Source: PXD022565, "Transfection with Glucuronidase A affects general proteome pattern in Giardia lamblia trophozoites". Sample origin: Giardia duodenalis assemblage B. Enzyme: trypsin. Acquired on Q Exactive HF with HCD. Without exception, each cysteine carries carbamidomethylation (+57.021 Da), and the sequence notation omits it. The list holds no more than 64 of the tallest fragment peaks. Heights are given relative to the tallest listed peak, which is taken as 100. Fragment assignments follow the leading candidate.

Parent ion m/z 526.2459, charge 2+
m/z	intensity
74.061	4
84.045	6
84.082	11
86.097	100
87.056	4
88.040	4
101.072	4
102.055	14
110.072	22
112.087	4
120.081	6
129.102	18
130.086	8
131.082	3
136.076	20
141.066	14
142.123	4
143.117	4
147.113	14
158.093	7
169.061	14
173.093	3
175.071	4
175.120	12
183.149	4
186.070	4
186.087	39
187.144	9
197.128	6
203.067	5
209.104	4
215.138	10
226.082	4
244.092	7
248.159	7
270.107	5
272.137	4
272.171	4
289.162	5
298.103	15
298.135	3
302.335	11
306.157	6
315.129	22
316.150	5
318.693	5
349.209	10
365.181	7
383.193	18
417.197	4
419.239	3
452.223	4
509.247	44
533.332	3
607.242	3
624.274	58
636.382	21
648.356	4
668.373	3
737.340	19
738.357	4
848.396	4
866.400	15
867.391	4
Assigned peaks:
y1 +R 175.12
y2 +N 289.16
y3 +Y 452.22
y4 +G 509.25
y5 +D 624.27
y7 +EL 866.40
b2 +AN 186.09
b3 +E 315.13
y2-NH3 272.14
y5-NH3 607.24
y7-H2O 848.40
b2-NH3 169.06
b3-NH3 298.10
a2 158.09
internal NE-H2O 226.08
internal NE 244.09
imm E-H2O 84.05
imm L/I 86.10
imm N 87.06
imm D 88.04
imm E 102.06
imm R-NH3 112.09
imm Y 136.08
Top hit: ANELDGYNR (99%)
Mods: none
Molecular formula: C43H66N14O17
Calculated monoisotopic mass: 1050.4730 Da
Error: +4.0 ppm
Explained intensity: 57%
Bond coverage: 7 of 8
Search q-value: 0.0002
Taxon: Giardia duodenalis
Order taken from the database: A1-N2